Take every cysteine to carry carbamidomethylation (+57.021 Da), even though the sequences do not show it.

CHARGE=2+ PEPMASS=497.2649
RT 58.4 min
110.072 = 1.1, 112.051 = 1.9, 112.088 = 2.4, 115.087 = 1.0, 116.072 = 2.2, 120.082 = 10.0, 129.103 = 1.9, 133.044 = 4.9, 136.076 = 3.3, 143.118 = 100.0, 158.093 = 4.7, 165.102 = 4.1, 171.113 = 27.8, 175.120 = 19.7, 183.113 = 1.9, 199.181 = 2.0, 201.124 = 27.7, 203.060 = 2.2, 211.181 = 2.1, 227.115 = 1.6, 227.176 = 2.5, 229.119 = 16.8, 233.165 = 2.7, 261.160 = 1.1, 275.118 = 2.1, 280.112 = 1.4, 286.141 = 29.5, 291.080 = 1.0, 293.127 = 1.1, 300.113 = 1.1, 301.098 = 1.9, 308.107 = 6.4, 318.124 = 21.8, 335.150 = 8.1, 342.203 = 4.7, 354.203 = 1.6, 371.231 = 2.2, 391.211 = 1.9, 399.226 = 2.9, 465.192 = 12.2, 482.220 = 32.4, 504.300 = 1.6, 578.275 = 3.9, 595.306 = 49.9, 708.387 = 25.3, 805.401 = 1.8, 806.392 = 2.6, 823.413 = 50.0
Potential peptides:
1. GIDILFCR [99%]
Mods: only the fixed ones | Elemental formula: C44H72N12O12S | Theoretical neutral mass: 992.5113 Da | Error: +3.9 ppm | Matched intensity: 93% | Backbone bonds with an ion: 6 of 7 | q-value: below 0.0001 | Protein match: protein-glutamate O-methyltransferase (cheR, A0A0B7GS86) | Location: 205-212 | Neutral mass: 992.515 Da | Stretches of unproven order: G1-I2
Annotated peaks:
110.072 = 1.1 ?, 112.051 = 1.9 ?, 112.088 = 2.4 imm(R-NH3), 115.087 = 1.0 ?, 116.072 = 2.2 ?, 120.082 = 10.0 imm(F), 129.103 = 1.9 ?, 133.044 = 4.9 imm(C(cam)), 136.076 = 3.3 ?, 143.118 = 100.0 a2, 158.093 = 4.7 y1-NH3, 165.102 = 4.1 ?, 171.113 = 27.8 b2, 175.120 = 19.7 y1, 183.113 = 1.9 ?, 199.181 = 2.0 internal IL-CO, 201.124 = 27.7 internal ID-CO, 203.060 = 2.2 ?, 211.181 = 2.1 ?, 227.115 = 1.6 ?, 227.176 = 2.5 internal IL, 229.119 = 16.8 internal ID, 233.165 = 2.7 internal LF-CO, 261.160 = 1.1 internal LF, 275.118 = 2.1 ?, 280.112 = 1.4 internal FC-CO, 286.141 = 29.5 b3, 291.080 = 1.0 ?, 293.127 = 1.1 ?, 300.113 = 1.1 ?, 301.098 = 1.9 ?, 308.107 = 6.4 internal FC, 318.124 = 21.8 y2-NH3, 335.150 = 8.1 y2, 342.203 = 4.7 internal IDI, 354.203 = 1.6 ?, 371.231 = 2.2 a4, 391.211 = 1.9 ?, 399.226 = 2.9 b4, 465.192 = 12.2 y3-NH3, 482.220 = 32.4 y3, 504.300 = 1.6 ?, 578.275 = 3.9 y4-NH3, 595.306 = 49.9 y4, 708.387 = 25.3 y5, 805.401 = 1.8 y6-H2O, 806.392 = 2.6 y6-NH3, 823.413 = 50.0 y6

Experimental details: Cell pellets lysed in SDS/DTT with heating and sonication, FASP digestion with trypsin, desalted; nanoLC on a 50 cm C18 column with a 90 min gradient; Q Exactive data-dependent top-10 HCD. Sample details: material: cell pellet. The proteins were cleaved with trypsin. Note that the instrument was Q Exactive.